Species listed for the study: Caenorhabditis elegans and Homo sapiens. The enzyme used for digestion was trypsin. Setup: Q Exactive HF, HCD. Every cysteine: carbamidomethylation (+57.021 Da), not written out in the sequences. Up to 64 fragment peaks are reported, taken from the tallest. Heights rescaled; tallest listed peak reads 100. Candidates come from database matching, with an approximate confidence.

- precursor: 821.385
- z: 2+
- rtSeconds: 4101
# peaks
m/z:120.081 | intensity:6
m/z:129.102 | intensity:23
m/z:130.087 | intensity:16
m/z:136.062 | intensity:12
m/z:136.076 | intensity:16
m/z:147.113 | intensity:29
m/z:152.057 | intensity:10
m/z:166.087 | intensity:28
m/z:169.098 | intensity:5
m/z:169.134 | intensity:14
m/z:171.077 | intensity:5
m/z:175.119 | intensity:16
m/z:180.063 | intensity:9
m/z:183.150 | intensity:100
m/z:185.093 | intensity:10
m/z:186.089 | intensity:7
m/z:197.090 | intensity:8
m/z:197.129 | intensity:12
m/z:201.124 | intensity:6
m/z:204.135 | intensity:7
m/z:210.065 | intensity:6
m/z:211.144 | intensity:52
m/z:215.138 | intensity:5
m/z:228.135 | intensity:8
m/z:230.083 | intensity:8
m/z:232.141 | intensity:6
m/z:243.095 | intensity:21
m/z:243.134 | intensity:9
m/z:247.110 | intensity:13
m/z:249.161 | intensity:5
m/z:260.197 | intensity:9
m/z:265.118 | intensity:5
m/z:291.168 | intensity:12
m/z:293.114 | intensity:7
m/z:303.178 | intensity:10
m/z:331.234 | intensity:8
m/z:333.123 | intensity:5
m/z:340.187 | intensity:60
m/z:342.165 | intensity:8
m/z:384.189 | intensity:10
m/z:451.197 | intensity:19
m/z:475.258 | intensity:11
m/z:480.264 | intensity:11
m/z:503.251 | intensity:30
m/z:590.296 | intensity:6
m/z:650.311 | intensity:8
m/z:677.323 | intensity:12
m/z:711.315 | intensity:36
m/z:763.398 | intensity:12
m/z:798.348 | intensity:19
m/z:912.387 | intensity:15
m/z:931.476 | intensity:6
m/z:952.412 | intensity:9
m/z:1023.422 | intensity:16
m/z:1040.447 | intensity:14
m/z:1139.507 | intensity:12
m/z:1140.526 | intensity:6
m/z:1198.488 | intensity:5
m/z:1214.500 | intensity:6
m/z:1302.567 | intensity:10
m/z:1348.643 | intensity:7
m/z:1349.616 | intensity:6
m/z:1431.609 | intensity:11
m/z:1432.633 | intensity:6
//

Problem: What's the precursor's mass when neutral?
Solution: 1640.755 Da [(m/z − 1.00728) × 2].

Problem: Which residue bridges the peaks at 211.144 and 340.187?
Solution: The step is 129.043; glutamate (E) has residue mass 129.043 and matches it.

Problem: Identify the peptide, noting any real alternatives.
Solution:
  PIEYVQNSPYCSGK, 99%

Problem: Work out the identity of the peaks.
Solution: 183.15 = a2; 340.19 = b3; 211.14 = b2; 711.32 = y6; 503.25 = b4; 147.11 = y1; 129.10 = y1-H2O; 451.20 = y4; 798.35 = y7; 130.09 = y1-NH3; 136.08 = imm. Y; 1023.42 = y9-NH3; 912.39 = y8; 1040.45 = y9; 1139.51 = y10; 291.17 = y3; 475.26 = a4; 1431.61 = y12; 1302.57 = y11; 185.09 = internal-SP; 243.13 = internal-IE; 228.14 = internal-VQ; 293.11 = internal-EY; 204.14 = y2; 265.12 = internal-EY-CO; 215.14 = internal-IE-CO

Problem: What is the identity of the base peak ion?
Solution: m/z 183.150 is assigned as a2, that is, the first 2 residues (PI), charge 1+, minus CO.

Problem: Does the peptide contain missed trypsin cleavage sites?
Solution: None were missed.